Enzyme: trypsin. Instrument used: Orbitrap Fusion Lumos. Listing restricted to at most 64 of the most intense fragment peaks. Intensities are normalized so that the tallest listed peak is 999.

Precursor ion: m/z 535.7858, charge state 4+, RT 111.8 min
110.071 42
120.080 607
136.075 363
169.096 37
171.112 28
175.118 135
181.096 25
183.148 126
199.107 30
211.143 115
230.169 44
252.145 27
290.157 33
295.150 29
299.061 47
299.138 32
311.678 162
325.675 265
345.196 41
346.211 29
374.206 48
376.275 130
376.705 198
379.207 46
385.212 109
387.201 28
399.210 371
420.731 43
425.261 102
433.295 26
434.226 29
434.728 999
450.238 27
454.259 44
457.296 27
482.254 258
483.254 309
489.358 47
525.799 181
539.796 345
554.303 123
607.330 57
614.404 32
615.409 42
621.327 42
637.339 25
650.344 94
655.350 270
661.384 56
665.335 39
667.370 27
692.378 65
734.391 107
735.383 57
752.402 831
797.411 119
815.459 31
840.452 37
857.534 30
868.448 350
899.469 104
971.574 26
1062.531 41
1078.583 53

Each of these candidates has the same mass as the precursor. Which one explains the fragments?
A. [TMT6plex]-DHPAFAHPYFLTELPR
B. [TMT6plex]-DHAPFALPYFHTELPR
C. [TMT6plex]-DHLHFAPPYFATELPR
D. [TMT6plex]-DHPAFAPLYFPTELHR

Selected: D, [TMT6plex]-DHPAFAPLYFPTELHR. Ion types: b and y; matched: 10 for A, 18 for B, 3 for C and 22 for D.

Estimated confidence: 99%
Matched peaks:
175.118	y1
425.261	y3
554.303	y4
655.350	y5
752.402	y6
376.705	y6++
899.469	y7
450.238	y7++
1062.531	y8
345.196	b1
482.254	b2
290.157	b3++
650.344	b4
325.675	b4++
797.411	b5
399.210	b5++
868.448	b6
434.728	b6++
483.254	b7++
1078.583	b8
539.796	b8++
621.327	b9++
295.150	y2-NH3
637.339	y5-H2O
734.391	y6-H2O
735.383	y6-NH3
454.259	a2
840.452	a6
169.096	internal-PA
171.112	internal-PT-CO
181.096	internal-PT-H2O
183.148	internal-PL-CO
199.107	internal-PT
211.143	internal-PL
374.206	internal-PLY
387.201	internal-PAFA
110.071	Imm-H
120.080	Imm-F
136.075	Imm-Y
230.169	intact tag